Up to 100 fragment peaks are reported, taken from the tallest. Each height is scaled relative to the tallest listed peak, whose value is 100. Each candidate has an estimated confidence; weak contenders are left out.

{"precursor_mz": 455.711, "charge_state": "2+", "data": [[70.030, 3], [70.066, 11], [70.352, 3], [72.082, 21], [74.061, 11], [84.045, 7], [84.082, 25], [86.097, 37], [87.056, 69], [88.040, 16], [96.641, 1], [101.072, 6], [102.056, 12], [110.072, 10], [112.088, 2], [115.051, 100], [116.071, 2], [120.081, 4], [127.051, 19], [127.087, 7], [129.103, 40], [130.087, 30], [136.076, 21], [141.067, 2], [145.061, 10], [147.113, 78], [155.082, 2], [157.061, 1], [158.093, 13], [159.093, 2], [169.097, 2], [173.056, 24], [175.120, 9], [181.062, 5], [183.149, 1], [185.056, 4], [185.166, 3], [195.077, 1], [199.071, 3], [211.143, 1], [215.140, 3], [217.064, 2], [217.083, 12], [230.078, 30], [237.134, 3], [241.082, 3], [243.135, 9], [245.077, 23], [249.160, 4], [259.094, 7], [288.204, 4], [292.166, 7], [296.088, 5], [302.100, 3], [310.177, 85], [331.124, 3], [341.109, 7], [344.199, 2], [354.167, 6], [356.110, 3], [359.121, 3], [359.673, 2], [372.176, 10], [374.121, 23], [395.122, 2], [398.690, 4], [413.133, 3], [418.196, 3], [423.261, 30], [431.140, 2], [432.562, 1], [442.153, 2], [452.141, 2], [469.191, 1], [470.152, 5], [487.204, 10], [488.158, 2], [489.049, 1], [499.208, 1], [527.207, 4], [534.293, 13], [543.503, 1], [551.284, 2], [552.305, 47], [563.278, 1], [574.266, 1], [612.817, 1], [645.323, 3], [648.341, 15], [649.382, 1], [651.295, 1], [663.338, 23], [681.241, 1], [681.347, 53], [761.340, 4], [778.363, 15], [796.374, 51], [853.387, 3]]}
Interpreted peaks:
immonium E-H2O	84.05
immonium K-NH3	84.08
immonium L/I	86.10
a2	87.06
immonium D	88.04
immonium E	102.06
b2	115.05
y1-H2O	129.10
y1-NH3	130.09
immonium Y	136.08
internal-GD-CO	145.06
y1	147.11
internal-GD	173.06
internal-EL-CO	215.14
internal-DE-CO	217.08
b3	230.08
internal-EE-H2O	241.08
internal-EL	243.14
internal-DE	245.08
internal-EE	259.09
y2-H2O	292.17
internal-GDE	302.10
y2	310.18
a4	331.12
b4-H2O	341.11
internal-EEL-H2O	354.17
internal-DEE-H2O	356.11
b4	359.12
internal-EEL	372.18
internal-DEE	374.12
y6^2	398.69
y7-H2O^2	418.20
y3	423.26
internal-GDEE	431.14
b5-H2O	470.15
internal-DEEL	487.20
y4-H2O	534.29
y4	552.31
y5-H2O	663.34
y5	681.35
y6-H2O	778.36
y6	796.37
Ranking: {"GGDEELYK": "almost certain, 99%"}
Modified residues: none
Molecular formula: C39H59N9O16
Calculated mass: 909.4080 Da
Observed mass: 909.407 Da

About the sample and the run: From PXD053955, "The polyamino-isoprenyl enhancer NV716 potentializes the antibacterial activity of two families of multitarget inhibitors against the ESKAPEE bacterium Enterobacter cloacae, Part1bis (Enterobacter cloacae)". The sample was sourced from Enterobacter cloacae. Proteolysis was carried out with trypsin. Acquired on Q Exactive Plus. Note that fragments of known charge are reported as if singly charged.